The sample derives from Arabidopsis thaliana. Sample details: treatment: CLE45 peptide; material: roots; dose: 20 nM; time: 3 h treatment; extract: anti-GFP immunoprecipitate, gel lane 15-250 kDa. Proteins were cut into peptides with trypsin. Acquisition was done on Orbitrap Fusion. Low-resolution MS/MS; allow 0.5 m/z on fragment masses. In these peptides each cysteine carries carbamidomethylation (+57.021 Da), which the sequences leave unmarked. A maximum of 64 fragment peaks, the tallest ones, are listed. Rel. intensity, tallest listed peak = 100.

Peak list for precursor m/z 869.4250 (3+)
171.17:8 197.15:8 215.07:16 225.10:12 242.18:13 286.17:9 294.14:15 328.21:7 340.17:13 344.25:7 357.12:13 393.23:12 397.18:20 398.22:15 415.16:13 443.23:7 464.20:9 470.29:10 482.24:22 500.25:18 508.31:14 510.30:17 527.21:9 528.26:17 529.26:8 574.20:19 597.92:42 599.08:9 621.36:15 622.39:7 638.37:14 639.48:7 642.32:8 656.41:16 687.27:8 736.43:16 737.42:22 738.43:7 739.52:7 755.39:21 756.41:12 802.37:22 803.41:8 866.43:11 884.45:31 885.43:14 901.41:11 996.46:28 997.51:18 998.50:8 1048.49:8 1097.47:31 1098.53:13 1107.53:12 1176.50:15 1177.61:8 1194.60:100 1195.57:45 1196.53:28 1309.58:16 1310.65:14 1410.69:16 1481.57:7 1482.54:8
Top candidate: ELDGIQVELQATDPTEMDLDVFK, 99%
Calculated mass: 2605.2469 Da
Bonds covered: 16 of 22
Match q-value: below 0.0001
Order taken from the database: E1-G4, L9-Q10, E16-M17, F22-K23
Fragment matches:
171.17 8 ?
197.15 8 y(3)²⁺
215.07 16 a(2)
225.10 12 b(2)-H2O
242.18 13 ?
286.17 9 ?
294.14 15 y(2)
328.21 7 ?
340.17 13 b(3)-H2O
344.25 7 ?
357.12 13 ?
393.23 12 y(3)
397.18 20 b(4)-H2O
398.22 15 ?
415.16 13 b(4)
443.23 7 ?
464.20 9 ?
470.29 10 ?
482.24 22 ?
500.25 18 a(5)
508.31 14 y(4)
510.30 17 b(5)-H2O
527.21 9 ?
528.26 17 b(5)
529.26 8 b(5) M+1
574.20 19 ?
597.92 42 y(10)²⁺
599.08 9 ?
621.36 15 y(5)
622.39 7 y(5) M+1
638.37 14 b(6)-H2O
639.48 7 b(6)-H2O M+1
642.32 8 ?
656.41 16 b(6)
687.27 8 ?
736.43 16 y(6)
737.42 22 b(7)-H2O
738.43 7 ?
739.52 7 ?
755.39 21 b(7)
756.41 12 b(7) M+1
802.37 22 ?
803.41 8 ?
866.43 11 b(8)-H2O
884.45 31 b(8)
885.43 14 b(8) M+1
901.41 11 ?
996.46 28 y(8)
997.51 18 ?
998.50 8 ?
1048.49 8 ?
1097.47 31 y(9)
1098.53 13 y(9) M+1
1107.53 12 b(20)²⁺ or b(10)-H2O
1176.50 15 y(10)-H2O
1177.61 8 y(10)-H2O M+1
1194.60 100 y(10)
1195.57 45 y(10) M+1
1196.53 28 ?
1309.58 16 y(11)
1310.65 14 y(11) M+1
1410.69 16 y(12)
1481.57 7 y(13)
1482.54 8 y(13) M+1